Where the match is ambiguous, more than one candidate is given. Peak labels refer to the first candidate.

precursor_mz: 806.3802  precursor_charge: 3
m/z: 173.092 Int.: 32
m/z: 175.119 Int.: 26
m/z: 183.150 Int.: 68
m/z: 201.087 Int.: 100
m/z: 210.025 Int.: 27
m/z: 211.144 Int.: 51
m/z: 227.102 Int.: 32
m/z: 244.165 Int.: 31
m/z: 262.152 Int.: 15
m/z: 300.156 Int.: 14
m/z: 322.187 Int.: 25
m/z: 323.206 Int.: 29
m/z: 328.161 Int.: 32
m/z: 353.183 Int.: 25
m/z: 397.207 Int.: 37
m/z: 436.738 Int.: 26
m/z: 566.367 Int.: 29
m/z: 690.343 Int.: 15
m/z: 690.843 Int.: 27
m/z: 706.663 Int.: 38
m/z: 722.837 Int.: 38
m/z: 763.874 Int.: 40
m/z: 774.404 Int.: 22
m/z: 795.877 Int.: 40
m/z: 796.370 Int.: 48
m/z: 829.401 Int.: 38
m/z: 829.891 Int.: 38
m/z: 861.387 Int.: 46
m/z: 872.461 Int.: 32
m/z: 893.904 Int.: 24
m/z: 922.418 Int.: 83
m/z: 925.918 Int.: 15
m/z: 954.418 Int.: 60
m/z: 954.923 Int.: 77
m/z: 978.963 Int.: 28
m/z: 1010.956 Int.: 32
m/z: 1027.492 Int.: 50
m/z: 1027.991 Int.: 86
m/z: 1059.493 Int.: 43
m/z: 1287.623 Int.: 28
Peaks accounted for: 175.12 [y1] | 795.88 [y14 2+] | 861.39 [y15 2+] | 925.92 [y16 2+] | 954.42 [y17 2+] | 1010.96 [y18 2+] | 1059.49 [y19 2+] | 706.66 [y19 3+] | 201.09 [b2] | 300.16 [b3] | 397.21 [b4] | 763.87 [y14-CH4SO 2+] | 922.42 [y17-CH4SO 2+] | 978.96 [y18-CH4SO 2+] | 1027.49 [y19-CH4SO 2+] | 173.09 [a2] | 954.92 [y17 2+ isotope] | 1027.99 [y19-CH4SO 2+ isotope]
Peptide matches: {"AEVPLGEMFGYATDVRSM(+15.99)SQGR": "probable"}
PTMs: oxidation on M18 | Precursor error: +1.5 ppm | Backbone bonds with an ion: 8 of 21 | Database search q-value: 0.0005 | Observed mass: 2416.119 Da | Order taken from the database: A1-E2, F9-G21

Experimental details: The digesting enzyme was trypsin. Measured on Q Exactive HF (HCD).